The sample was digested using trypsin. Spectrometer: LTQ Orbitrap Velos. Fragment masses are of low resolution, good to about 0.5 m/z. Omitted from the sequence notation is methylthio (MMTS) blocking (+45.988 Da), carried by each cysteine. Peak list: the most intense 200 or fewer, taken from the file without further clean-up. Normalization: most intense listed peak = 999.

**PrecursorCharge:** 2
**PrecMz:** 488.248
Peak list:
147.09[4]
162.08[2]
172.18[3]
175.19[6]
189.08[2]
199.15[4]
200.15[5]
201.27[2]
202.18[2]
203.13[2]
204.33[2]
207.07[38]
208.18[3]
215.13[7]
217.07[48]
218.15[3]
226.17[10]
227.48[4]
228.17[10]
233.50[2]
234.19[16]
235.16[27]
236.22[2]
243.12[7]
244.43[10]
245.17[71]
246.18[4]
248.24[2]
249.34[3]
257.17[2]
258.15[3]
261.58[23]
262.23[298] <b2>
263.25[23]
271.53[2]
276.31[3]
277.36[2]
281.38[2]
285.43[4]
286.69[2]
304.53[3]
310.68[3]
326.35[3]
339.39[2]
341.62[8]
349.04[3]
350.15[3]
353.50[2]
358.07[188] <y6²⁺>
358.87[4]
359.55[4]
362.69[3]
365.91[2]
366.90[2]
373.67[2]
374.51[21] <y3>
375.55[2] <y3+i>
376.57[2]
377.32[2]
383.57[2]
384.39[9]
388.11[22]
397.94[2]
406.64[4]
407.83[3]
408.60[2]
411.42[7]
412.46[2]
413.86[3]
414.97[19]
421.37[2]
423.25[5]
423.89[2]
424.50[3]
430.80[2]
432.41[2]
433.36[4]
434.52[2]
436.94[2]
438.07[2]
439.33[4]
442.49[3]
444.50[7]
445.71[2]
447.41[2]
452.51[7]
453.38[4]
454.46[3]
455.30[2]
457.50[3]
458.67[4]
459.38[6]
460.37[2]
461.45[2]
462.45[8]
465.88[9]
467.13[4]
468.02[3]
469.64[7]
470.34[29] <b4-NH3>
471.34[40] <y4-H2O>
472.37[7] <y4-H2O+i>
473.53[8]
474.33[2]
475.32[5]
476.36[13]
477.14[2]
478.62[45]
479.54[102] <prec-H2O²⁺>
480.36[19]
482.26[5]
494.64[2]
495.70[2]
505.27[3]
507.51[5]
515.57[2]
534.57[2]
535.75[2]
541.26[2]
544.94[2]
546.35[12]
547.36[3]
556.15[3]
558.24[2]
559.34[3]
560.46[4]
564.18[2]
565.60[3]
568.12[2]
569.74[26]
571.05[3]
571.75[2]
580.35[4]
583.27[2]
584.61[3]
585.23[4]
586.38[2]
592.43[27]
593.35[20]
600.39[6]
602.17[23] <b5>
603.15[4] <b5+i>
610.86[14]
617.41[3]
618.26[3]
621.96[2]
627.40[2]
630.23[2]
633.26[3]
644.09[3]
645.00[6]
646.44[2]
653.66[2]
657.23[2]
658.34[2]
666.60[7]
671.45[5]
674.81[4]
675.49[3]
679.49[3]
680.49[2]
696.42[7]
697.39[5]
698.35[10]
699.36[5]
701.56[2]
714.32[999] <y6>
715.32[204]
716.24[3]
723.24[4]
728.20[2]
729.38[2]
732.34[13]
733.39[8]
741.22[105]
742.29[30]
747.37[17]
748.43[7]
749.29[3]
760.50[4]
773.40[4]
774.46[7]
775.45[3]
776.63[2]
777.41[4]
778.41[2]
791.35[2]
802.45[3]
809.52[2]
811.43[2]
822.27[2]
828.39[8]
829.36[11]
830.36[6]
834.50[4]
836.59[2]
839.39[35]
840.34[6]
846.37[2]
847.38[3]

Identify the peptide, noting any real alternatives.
{"FNPQDLNK": 0.99}

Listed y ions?
y3 and y6.

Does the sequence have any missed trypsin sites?
None.

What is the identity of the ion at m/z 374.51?
The signal at m/z 374.51 is annotated y3: the last 3 residues (LNK), charge 1+.

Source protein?
SP14.73 (BEMITA_LOCUS4803, A0A7S5LK75), residues 87 to 94.